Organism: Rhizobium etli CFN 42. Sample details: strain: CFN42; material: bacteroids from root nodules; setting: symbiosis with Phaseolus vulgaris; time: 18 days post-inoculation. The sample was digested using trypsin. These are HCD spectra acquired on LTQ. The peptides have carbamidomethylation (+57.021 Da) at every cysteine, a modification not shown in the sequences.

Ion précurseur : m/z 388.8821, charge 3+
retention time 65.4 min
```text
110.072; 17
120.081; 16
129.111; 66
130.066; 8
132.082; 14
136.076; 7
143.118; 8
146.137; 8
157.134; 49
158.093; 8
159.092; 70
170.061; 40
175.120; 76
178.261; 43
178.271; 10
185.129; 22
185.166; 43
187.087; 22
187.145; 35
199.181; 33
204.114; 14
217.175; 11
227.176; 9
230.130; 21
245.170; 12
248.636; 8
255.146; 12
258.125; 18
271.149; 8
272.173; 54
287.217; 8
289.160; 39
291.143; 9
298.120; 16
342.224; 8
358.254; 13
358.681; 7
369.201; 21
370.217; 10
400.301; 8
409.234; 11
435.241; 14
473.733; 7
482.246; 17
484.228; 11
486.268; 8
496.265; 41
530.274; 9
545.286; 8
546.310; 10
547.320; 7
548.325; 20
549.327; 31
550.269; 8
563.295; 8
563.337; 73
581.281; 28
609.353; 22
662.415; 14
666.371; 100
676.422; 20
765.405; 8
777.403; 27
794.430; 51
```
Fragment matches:
  110.072 Imm-H
  157.134 a2
  158.093 y1-NH3
  159.092 Imm-W
  175.120 y1
  185.129 b2
  230.130 int. AW-CO
  248.636 y4²⁺
  255.146 y2-NH3
  258.125 int. AW
  272.173 y2
  409.234 y3
  482.246 b4-NH3
  496.265 y4
  609.353 y5
  666.371 y6
  777.403 y7-NH3
  794.430 y7
Proposed sequence: LAWQGISHPR (99%)
Modifications: none
Share of listed intensity explained: 43%
Protein's organism: Rhizobium etli
Observed mass: 1163.624 Da
Residues the ladder does not order: L1-A2